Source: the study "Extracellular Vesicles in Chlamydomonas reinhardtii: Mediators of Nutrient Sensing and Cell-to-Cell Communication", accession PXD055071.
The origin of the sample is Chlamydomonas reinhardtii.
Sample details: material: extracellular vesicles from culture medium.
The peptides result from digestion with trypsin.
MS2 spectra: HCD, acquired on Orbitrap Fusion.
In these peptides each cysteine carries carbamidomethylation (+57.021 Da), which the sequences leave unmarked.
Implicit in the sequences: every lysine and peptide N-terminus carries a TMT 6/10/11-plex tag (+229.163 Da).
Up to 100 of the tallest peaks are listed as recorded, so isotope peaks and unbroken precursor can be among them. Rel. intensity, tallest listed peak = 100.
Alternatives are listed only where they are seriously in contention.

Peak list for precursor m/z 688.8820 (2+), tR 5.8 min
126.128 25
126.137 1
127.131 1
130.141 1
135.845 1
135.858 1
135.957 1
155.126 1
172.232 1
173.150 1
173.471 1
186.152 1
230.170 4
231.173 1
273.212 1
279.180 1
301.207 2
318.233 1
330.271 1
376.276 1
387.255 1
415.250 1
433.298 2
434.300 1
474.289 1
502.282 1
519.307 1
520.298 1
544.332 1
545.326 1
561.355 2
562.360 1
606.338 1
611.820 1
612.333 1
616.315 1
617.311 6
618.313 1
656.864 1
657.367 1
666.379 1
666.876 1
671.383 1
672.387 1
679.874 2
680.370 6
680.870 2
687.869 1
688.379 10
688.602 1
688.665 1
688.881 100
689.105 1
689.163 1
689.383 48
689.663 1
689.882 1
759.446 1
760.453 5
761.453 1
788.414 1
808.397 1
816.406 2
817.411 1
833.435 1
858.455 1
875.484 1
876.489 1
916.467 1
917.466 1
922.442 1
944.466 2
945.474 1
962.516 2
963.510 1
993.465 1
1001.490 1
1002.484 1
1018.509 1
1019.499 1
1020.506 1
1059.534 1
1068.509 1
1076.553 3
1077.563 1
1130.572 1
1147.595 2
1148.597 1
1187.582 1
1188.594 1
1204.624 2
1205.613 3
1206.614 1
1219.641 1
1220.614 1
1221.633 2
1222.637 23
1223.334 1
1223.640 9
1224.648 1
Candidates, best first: {"ANSDAQQGK": "99%"}
PTMs: only the fixed ones; Theoretical neutral mass: 1375.7461 Da; Mass error: +2.4 ppm; Bond coverage: 7 of 8; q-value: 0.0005; Protein match: Fructose-bisphosphate aldolase 1, chloroplastic (ALDCHL, Q42690); Protein positions: 348-356; Observed mass: 1375.749 Da
Explained peaks: [(688.881, "prec++"), (689.383, "prec++ isotope"), (126.128, "tag reporter"), (617.311, "b4"), (680.370, "prec-NH3++"), (760.453, "y5"), (230.170, "tag ion"), (1076.553, "y8"), (680.870, "prec-NH3++ isotope"), (433.298, "y2"), (679.874, "prec-H2O++"), (816.406, "b6"), (301.207, "b1"), (561.355, "y3"), (944.466, "b7"), (962.516, "y7"), (689.882, "prec++ 2nd isotope"), (761.453, "y5 isotope"), (618.313, "b4 isotope"), (875.484, "y6"), (415.250, "b2"), (127.131, "tag reporter"), (130.141, "tag reporter"), (273.212, "a1"), (376.276, "y1"), (502.282, "b3"), (1077.563, "y8 isotope"), (945.474, "b7 isotope"), (1001.490, "b8"), (788.414, "a6"), (817.411, "b6 isotope"), (1059.534, "y8-NH3"), (544.332, "y3-NH3"), (916.467, "a7"), (562.360, "y3 isotope"), (474.289, "a3"), (876.489, "y6 isotope"), (387.255, "a2"), (126.137, "tag reporter"), (434.300, "y2 isotope"), (858.455, "y6-NH3"), (231.173, "tag ion isotope"), (917.466, "a7 isotope")]